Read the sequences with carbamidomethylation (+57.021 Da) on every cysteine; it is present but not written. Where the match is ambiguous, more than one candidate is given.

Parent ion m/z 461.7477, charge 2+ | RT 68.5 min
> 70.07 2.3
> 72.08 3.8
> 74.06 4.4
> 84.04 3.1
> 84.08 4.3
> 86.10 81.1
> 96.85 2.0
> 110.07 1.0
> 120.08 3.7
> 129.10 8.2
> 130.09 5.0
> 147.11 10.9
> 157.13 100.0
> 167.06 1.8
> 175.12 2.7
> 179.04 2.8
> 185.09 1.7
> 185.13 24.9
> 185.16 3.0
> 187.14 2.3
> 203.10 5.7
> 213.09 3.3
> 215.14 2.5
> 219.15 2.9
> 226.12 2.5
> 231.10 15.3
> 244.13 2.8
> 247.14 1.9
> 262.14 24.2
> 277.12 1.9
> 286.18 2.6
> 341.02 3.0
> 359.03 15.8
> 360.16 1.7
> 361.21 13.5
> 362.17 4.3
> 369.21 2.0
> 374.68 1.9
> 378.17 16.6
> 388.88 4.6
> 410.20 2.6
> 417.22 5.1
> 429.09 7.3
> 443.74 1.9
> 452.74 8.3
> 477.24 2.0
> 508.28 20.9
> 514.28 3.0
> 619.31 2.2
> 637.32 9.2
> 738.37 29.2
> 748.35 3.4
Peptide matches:
1) ALTEFVDK (very strong)
Formula: C42H67N9O14; Theoretical neutral mass: 921.4807 Da; Explained intensity: 87%; Bonds covered: 6 of 7; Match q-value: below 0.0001; Protein match: Probable binding protein component of ABC transporter (PA2204, Q9I1R3); Position in protein: 224-231
Peak identities: {"y1": 147.11, "y2": 262.14, "y3": 361.21, "y4": 508.28, "y5": 637.32, "y6": 738.37, "b2": 185.13, "b3": 286.18, "y1-H2O": 129.10, "y1-NH3": 130.09, "y2-H2O": 244.13, "y5-H2O": 619.31, "y7-H2O++": 417.22, "a2": 157.13, "p-H2O++": 452.74, "internal LT-CO": 187.14, "internal TE-CO": 203.10, "internal TE-H2O": 213.09, "internal LT": 215.14, "internal FV-CO": 219.15, "internal TE": 231.10, "internal FV": 247.14, "internal EF": 277.12, "internal TEF-H2O": 360.16, "internal FVD": 362.17, "internal TEF": 378.17, "internal TEFV": 477.24, "V immonium": 72.08, "T immonium": 74.06, "E-H2O immonium": 84.04, "K-NH3 immonium": 84.08, "L/I immonium": 86.10, "F immonium": 120.08}

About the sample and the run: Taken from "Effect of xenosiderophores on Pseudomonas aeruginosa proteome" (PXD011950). The sample was taken from Pseudomonas aeruginosa PAO1. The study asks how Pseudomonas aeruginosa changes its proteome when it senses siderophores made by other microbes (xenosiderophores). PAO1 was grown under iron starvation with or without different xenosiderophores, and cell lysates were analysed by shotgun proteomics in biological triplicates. Experimental condition: strain: PAO1; material: cell lysate; medium: iron-starvation medium. The peptides result from digestion with trypsin. The mass spectrometer used for acquisition was Q Exactive.